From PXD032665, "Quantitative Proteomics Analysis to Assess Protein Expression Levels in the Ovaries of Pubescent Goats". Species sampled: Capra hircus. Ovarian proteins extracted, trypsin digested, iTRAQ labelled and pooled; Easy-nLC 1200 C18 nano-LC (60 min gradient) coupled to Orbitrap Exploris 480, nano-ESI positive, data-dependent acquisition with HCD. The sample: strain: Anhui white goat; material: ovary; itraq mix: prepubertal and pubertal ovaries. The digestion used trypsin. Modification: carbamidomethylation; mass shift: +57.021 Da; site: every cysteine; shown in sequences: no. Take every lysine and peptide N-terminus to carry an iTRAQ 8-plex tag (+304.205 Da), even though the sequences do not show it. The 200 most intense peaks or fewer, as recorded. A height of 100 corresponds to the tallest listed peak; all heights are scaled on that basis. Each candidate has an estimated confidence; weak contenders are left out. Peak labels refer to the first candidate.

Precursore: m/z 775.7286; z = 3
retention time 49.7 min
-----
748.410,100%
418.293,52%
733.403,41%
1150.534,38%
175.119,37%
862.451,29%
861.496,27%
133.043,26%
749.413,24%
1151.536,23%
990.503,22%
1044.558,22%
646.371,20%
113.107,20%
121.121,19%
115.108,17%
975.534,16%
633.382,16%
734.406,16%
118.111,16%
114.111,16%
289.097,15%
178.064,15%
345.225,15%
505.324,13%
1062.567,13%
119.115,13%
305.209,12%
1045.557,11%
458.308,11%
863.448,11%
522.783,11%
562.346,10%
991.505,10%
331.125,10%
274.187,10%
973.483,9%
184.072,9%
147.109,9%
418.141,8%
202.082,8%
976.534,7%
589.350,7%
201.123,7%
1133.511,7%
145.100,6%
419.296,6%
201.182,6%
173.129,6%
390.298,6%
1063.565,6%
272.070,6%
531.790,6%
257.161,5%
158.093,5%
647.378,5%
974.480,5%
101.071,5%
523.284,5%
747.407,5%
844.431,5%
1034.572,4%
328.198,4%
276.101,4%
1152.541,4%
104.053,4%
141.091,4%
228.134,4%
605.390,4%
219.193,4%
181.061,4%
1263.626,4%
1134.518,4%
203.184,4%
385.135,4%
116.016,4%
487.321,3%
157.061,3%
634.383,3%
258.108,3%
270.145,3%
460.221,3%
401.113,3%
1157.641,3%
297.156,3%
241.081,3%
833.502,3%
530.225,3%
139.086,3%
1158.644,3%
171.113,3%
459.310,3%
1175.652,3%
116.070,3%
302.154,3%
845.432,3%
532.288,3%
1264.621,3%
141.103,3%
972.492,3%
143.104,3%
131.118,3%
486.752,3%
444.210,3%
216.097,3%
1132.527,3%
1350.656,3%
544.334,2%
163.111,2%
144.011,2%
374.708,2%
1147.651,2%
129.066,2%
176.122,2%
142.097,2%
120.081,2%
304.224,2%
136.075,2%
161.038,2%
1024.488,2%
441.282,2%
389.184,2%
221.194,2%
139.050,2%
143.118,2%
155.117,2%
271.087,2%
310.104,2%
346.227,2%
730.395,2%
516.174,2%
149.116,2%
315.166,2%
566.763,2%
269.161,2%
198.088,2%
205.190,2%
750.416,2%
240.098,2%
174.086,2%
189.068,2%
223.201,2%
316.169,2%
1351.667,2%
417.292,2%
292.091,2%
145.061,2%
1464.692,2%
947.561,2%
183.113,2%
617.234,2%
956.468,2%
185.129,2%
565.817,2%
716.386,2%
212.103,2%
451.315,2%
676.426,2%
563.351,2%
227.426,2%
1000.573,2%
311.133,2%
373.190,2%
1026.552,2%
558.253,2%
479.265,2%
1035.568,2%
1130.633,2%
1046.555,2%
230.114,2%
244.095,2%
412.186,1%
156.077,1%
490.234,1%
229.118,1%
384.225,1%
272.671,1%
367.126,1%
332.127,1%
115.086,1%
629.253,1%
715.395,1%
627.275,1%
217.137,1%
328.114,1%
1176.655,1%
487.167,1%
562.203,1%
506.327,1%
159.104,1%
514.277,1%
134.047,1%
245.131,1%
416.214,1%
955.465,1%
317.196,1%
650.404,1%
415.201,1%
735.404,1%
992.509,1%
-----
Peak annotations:
175.12 y1 +R
274.19 y2 +V
345.23 y3 +A
458.31 y4 +L
589.35 y5 +M
646.37 y6 +G
733.40 y7 +S
862.45 y8 +E
990.50 y9 +Q
1150.53 y10 +C
1263.63 y11 +I
1350.66 y12 +S
1464.69 y13 +N
418.29 b1 +I
505.32 b2 +S
562.35 b3 +G
633.38 b4 +A
748.41 b5 +D
861.50 b6 +I
975.53 b7 +N
1062.57 b8 +S
1175.65 b9 +I
158.09 y1-NH3
257.16 y2-NH3
328.20 y3-NH3
441.28 y4-NH3
715.40 y7-H2O
716.39 y7-NH3
844.43 y8-H2O
972.49 y9-H2O
973.48 y9-NH3
486.75 y9-H2O 2+
1132.53 y10-H2O
1133.51 y10-NH3
566.76 y10-H2O 2+
487.32 b2-H2O
544.33 b3-H2O
730.40 b5-H2O
1044.56 b8-H2O
1157.64 b9-H2O
390.30 a1
605.39 a4
833.50 a6
1034.57 a8
129.07 internal GA
143.12 internal AV-CO
145.06 internal SG
171.11 internal AV
173.13 internal SI-CO
174.09 internal NS-CO
183.11 internal SI-H2O
184.07 internal NS-H2O
185.13 internal LA
189.07 internal GM
198.09 internal SGA-H2O
201.12 internal SI
202.08 internal NS
216.10 internal SGA
217.14 internal ML-CO
228.13 internal IN
229.12 internal DI
230.11 internal QE-CO
240.10 internal QE-H2O
244.10 internal GAD
245.13 internal ML
258.11 internal QE
276.10 internal SGM
289.10 internal CQ
297.16 internal INS-H2O
302.15 internal GML
315.17 internal INS
316.17 internal MLA
331.13 internal SGAD
373.19 internal GMLA
389.18 internal SGML
418.14 internal CQE
101.07 Imm-Q
104.05 Imm-M
133.04 Imm-C(cam)
113.11 tag reporter
114.11 tag reporter
115.11 tag reporter
118.11 tag reporter
119.12 tag reporter
121.12 tag reporter
134.05 Imm-C(cam) iso1
176.12 y1 iso1
332.13 internal SGAD iso1
346.23 y3 iso1
419.30 b1 iso1
459.31 y4 iso1
506.33 b2 iso1
563.35 b3 iso1
634.38 b4 iso1
647.38 y6 iso1
734.41 y7 iso1
735.40 y7 iso2
749.41 b5 iso1
750.42 b5 iso2
845.43 y8-H2O iso1
863.45 y8 iso1
974.48 y9-NH3 iso1
976.53 b7 iso1
991.51 y9 iso1
992.51 y9 iso2
1035.57 a8 iso1
1045.56 b8-H2O iso1
1046.56 b8-H2O iso2
1063.57 b8 iso1
1134.52 y10-NH3 iso1
1151.54 y10 iso1
1152.54 y10 iso2
1158.64 b9-H2O iso1
1176.66 b9 iso1
1264.62 y11 iso1
1351.67 y12 iso1
Proposed peptide: ISGADINSICQESGMLAVR
Probability correct: 99%
Modifications: only the fixed ones
Formula: C89[13C]7H165N28[15N]O33S2
Explained intensity: 81%
Bonds covered: 18 of 18
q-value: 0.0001
Precursor neutral mass: 2324.164 Da